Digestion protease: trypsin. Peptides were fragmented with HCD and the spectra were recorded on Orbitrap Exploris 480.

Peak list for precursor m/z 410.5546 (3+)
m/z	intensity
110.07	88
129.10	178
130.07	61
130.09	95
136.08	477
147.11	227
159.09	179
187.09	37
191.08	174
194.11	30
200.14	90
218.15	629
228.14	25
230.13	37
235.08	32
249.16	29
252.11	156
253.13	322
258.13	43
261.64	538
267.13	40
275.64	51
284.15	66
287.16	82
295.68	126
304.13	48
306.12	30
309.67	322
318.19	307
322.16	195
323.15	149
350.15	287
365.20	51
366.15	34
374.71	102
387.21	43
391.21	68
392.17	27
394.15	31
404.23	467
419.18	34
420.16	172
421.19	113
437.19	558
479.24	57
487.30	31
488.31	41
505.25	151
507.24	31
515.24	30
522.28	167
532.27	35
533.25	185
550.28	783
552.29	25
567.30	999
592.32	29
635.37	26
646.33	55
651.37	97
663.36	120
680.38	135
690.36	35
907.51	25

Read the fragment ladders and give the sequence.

Converting the precursor at m/z 410.5546 (3+) to neutral mass gives 1228.642 Da.

The y series is read from the C-terminus and starts from water plus a proton (19.018):
y1 147.11: +128.09 = K
y2 218.15: +71.04 = A
y3 404.23: +186.08 = W
y4 567.30: +163.07 = Y
y5 680.38: +113.08 = L/I
y7 907.51: +227.13 = a gap, perhaps A + R, or L/I + N, or Q + V
What remains between the final y ion and the whole peptide (MH+)? 322.14 = residues not identified by this step

The b ions, taken from the N-terminus, build up from a proton (1.007):
b(n) 323.15: +322.14 = residues not identified by this step
b(n) 437.19: +114.04 = N
b(n) 550.28: +113.09 = L/I
b(n) 663.36: +113.08 = L/I

Sequence with mass gaps: {322.14}NLLYWAK. Any L could be I.

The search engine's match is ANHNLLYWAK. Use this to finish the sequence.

322.14: ANH, 322.139 by calculation
Whole peptide: calculated 1228.635 Da, measured 1228.642.

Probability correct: 0.99
Peaks accounted for:
567.30 y4+
550.28 b5+
218.15 y2+
437.19 b4+
136.08 immonium Y
404.23 y3+
350.15 YW internal
147.11 y1+
322.16 YW-CO internal
533.25 b5-NH3+
159.09 immonium W
129.10 y1-H2O+
420.16 b4-NH3+
522.28 a5+
252.11 NH internal
323.15 b3+
680.38 y5+
663.36 b6+
421.19 YWA internal
130.09 y1-NH3+
200.14 y2-H2O+
110.07 immonium H
284.15 y4++
479.24 NHNL internal
646.33 b6-NH3+
275.64 b5++
365.20 HNL internal
387.21 y3-NH3+
258.13 WA internal
267.13 b5-NH3++
230.13 WA-CO internal
532.27 b5-H2O+
419.18 b4-H2O+
366.15 NHN internal
194.11 y3-NH3++
306.12 b3-NH3+
635.37 a6+
907.51 y7+
228.14 NL internal